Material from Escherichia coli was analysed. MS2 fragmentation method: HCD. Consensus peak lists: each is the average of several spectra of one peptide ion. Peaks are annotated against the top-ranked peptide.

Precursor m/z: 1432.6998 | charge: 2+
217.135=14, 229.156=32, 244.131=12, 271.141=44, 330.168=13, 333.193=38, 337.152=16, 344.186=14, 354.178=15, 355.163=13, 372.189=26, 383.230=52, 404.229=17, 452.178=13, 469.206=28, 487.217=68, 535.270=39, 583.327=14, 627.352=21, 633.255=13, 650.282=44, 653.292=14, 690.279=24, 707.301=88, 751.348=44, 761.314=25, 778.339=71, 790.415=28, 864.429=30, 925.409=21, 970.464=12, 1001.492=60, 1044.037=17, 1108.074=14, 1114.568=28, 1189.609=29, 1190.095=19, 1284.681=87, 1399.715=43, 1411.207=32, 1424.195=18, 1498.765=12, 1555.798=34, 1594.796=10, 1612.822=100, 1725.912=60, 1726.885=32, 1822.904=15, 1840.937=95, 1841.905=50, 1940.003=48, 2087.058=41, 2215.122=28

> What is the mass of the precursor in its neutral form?
2863.385 Da, where the mass equals 2 times (m/z − 1.00728).

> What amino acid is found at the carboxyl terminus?
Residue: lysine (K).

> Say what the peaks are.
- 333.193: y2 +WK
- 404.229: y3 +A
- 535.270: y4 +M
- 751.348: y6 +TD
- 864.429: y7 +I
- 1001.492: y8 +H
- 1114.568: y9 +L
- 1284.681: y11 +GL
- 1399.715: y12 +D
- 1498.765: y13 +V
- 1555.798: y14 +G
- 1612.822: y15 +G
- 1725.912: y16 +L
- 1840.937: y17 +D
- 1940.003: y18 +V
- 2087.058: y19 +F
- 1044.037: y19^2
- 1189.609: y22^2 +YGA
- 271.141: b2 +(carb)-NL
- 372.189: b3 +T
- 487.217: b4 +D
- 650.282: b5 +Y
- 707.301: b6 +G
- 778.339: b7 +A
- 925.409: b8 +F
- 2215.122: b21
- 1108.074: b21^2
- 1594.796: y15-18
- 1822.904: y17-18
- 354.178: b3-18
- 355.163: b3-17
- 469.206: b4-18
- 633.255: b5-17
- 690.279: b6-17
- 761.314: b7-17
- 1424.195: precursor-17^2
- 330.168: int(LTD)
- 1190.095: y22^2 M+1

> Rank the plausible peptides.
1. (carb)-NLTDYGAFVDLGGVDGLLHITDMAWK [0.99]

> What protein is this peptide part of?
Small ribosomal subunit protein bS1 (rpsA, P0AG67), residues 201 to 226.

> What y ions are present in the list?
y2, y3, y4, y6, y7, y8, y9, y11, y12, y13, y14, y15, y16, y17, y18, y19 and y22.